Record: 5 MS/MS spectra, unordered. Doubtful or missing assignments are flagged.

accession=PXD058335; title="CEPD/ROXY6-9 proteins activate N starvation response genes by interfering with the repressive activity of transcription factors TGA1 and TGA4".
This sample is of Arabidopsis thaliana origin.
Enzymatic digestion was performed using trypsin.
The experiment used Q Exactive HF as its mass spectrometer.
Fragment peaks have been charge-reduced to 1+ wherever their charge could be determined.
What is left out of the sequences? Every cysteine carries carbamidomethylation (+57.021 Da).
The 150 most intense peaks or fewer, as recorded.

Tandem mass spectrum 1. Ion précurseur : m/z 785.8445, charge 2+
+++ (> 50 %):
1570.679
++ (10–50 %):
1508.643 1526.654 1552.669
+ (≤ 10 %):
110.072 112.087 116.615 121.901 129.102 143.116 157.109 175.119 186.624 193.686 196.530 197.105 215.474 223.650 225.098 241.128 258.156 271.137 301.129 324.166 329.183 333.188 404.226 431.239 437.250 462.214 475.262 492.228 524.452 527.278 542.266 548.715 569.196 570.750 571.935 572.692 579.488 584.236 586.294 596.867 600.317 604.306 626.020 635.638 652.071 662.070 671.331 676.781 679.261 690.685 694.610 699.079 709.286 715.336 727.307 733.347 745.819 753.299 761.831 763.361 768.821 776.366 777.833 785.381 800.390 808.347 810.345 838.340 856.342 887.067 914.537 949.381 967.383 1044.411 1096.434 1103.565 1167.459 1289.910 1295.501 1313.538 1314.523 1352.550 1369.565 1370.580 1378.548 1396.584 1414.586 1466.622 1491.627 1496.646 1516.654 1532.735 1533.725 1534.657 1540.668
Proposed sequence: SHVIYAEEEAAGTR, carrying a calcium ion in place of two protons (+37.947 Da) at an undetermined site
Est. probability: 0.40
Other possibilities: something unlisted (0.60)
Fragment ions: y1 = 175.119, y3 = 333.188, y4 = 404.226, y5 = 475.262, y6 = 604.306, y7 = 733.347, b2 = 225.098, b3 = 324.166, b4 = 437.250, b5 = 600.317, b7 = 838.340, b8 = 967.383, b9 = 1096.434, b9 2+ = 548.715, b10 = 1167.459, b10 2+ = 584.236, y1-H2O = 157.109, y2-H2O = 258.156, y6-H2O = 586.294, y7-H2O = 715.336, y13-NH3 = 1466.622, b13-H2O = 1378.548, a2 = 197.105, a7 = 810.345, precursor = 1570.679, immonium H = 110.072, immonium R-NH3 = 112.087

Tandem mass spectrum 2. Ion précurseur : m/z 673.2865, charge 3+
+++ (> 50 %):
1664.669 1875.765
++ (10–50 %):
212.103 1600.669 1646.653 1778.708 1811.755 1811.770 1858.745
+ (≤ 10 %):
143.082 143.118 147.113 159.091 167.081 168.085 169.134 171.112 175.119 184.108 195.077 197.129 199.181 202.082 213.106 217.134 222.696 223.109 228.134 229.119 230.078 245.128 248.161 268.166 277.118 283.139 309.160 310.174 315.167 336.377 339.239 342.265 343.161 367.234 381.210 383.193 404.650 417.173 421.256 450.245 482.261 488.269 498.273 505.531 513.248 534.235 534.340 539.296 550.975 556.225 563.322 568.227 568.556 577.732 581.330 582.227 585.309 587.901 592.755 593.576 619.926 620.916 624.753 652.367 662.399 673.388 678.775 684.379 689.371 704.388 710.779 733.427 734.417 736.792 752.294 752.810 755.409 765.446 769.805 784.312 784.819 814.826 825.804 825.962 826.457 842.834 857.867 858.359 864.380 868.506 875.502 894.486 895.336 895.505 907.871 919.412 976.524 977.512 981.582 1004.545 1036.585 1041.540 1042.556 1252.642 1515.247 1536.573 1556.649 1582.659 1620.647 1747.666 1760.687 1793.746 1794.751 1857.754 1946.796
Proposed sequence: AAPNPFGDAFQGPEM[+15.9949]WTK + a calcium ion in place of two protons (+37.947 Da) (site open)
Est. probability: 0.30
Other possibilities: something unlisted (0.70)
Fragment ions: y1 = 147.113, y2 = 248.161, y7 = 864.380, y12 2+ = 710.779, y13 2+ = 784.312, y14 = 1664.669, y15 = 1778.708, y15 3+ = 593.576, y16 = 1875.765, y17 = 1946.796, b2 = 143.082, y12-CH4SO 2+ = 678.775, y14-CH4SO = 1600.669, y14-H2O = 1646.653, y15-H2O = 1760.687, y16-CH4SO = 1811.770, y16-H2O = 1857.754, y16-NH3 = 1858.745, int(PN-CO) = 184.108, int(PN) = 212.103, int(PF-CO) = 217.134, int(PF) = 245.128, int(APN) = 283.139, int(PNPFG) = 513.248, immonium W = 159.091, int(PN) isotope = 213.106, y13 2+ isotope = 784.819

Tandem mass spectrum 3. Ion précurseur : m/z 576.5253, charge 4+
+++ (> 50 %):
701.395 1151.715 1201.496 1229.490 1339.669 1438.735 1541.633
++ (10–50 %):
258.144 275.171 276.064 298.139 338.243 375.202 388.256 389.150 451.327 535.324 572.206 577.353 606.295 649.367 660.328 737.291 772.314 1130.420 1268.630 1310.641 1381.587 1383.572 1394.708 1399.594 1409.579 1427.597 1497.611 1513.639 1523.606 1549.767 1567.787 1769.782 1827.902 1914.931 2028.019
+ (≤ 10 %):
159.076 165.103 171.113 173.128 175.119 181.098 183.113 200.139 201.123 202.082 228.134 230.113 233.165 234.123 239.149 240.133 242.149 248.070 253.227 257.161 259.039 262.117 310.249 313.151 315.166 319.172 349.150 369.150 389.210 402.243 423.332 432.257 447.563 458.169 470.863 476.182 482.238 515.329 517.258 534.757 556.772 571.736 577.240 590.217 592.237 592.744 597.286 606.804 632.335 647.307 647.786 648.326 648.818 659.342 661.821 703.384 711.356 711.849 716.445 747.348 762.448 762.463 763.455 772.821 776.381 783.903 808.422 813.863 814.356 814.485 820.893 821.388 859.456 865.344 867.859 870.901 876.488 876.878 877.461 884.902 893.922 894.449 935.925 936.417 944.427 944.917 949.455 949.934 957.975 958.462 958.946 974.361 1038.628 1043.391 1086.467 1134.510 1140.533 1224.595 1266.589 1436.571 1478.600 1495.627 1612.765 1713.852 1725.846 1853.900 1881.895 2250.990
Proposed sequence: no reliable match

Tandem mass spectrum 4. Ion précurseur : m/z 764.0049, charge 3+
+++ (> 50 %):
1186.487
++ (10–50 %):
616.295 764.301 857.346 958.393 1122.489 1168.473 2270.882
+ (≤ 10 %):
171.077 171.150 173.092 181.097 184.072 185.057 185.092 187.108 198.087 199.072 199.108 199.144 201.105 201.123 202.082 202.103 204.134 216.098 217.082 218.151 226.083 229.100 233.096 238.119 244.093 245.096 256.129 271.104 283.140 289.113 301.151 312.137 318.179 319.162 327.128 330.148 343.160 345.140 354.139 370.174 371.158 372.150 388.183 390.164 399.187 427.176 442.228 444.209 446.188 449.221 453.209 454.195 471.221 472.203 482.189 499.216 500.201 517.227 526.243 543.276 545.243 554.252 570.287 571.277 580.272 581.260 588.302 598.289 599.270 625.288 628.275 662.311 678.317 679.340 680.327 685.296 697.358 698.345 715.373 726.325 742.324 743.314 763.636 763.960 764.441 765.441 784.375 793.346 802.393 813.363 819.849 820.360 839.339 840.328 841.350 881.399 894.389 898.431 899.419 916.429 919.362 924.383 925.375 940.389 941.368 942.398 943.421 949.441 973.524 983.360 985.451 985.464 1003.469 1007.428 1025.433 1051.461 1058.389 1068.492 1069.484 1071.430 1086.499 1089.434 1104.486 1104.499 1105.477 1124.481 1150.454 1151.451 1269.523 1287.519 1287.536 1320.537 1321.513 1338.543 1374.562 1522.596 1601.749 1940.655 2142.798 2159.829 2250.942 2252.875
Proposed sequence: ATTNEVVSNSTPMTN[+0.9840]GGYM[+15.9949]NGK
Est. probability: 0.95
Fragment ions: y2 = 204.134, y3 = 318.179, y5 = 628.275, y6 = 685.296, y7 = 742.324, y8 = 857.346, y9 = 958.393, y10 = 1089.434, y11 = 1186.487, y12 = 1287.536, y13 = 1374.562, b2 = 173.092, b4 = 388.183, b5 = 517.227, b6 = 616.295, b8 = 802.393, b9 = 916.429, b10 = 1003.469, y2-NH3 = 187.108, y3-NH3 = 301.151, y7-CH4SO = 678.317, y8-CH4SO = 793.346, y9-CH4SO = 894.389, y9-H2O = 940.389, y9-NH3 = 941.368, y10-CH4SO = 1025.433, y10-H2O = 1071.430, y11-CH4SO = 1122.489, y11-H2O = 1168.473, y12-H2O = 1269.523, b3-H2O = 256.129, b4-H2O = 370.174, b4-NH3 = 371.158, b5-H2O = 499.216, b5-NH3 = 500.201, b6-H2O = 598.289, b6-NH3 = 599.270, b7-H2O = 697.358, b9-H2O = 898.431, b9-NH3 = 899.419, b10-H2O = 985.464, b11-H2O = 1086.499, a6 = 588.302, int(VV-CO) = 171.150, int(TP-H2O) = 181.097, int(SN-H2O) = 184.072, int(TN-H2O) = 198.087, int(TN[+0.9840]-H2O) = 199.072, int(TP) = 199.108, int(VV) = 199.144, int(PM-CO) = 201.105, int(SN) = 202.082, int(TN) = 216.098, int(TN[+0.9840]) = 217.082, int(NE-H2O) = 226.083, int(PM) = 229.100, int(MT) = 233.096, int(NE) = 244.093, int(SNS-H2O) = 271.104, int(SNS) = 289.113, int(TPM-H2O) = 312.137, int(TNE-H2O) = 327.128, int(TPM) = 330.148, int(NEV) = 343.160, int(TNE) = 345.140, int(SNST) = 390.164, int(NEVV) = 442.228, int(TNEV) = 444.209, int(TTNE) = 446.188

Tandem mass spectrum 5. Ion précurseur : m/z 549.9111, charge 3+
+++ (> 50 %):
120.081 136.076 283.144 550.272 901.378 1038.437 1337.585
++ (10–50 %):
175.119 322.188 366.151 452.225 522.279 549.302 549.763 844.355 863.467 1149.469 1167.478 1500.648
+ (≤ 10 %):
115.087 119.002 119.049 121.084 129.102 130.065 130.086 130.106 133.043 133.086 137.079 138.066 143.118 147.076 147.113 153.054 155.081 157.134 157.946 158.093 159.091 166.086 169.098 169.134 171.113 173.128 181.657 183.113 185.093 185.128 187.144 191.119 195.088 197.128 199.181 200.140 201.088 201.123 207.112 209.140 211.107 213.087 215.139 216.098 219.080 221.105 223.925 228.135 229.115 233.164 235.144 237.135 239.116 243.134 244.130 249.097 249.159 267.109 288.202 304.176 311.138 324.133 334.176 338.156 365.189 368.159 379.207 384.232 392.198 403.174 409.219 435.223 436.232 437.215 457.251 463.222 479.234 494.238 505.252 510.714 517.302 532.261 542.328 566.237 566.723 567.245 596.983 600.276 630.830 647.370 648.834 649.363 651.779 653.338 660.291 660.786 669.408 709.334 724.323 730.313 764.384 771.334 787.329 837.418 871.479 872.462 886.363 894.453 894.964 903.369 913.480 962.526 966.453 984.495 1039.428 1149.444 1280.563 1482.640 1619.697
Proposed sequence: FYGIEHGGGYDSW[+3.9949]R
Est. probability: 0.90
Fragment ions: y1 = 175.119, y2 = 365.189, y3 = 452.225, y4 = 567.245, y5 = 730.313, y6 = 787.329, y7 = 844.355, y8 = 901.378, y9 = 1038.437, y10 = 1167.478, y11 = 1280.563, y12 = 1337.585, y13 = 1500.648, b2 = 311.138, b3 = 368.159, y1-NH3 = 158.093, y9-H2O 2+ = 510.714, y10-H2O = 1149.469, y12-H2O 2+ = 660.291, y13-H2O = 1482.640, a2 = 283.144, int(GI-CO) = 143.118, int(GI) = 171.113, int(HG) = 195.088, int(IE-CO) = 215.139, int(IE) = 243.134, int(EH-H2O) = 249.097, int(EH) = 267.109, int(YGI) = 334.176, int(GIEH) = 437.215, immonium F = 120.081, immonium Y = 136.076, immonium W = 159.091, immonium F isotope = 121.084, immonium Y isotope = 137.079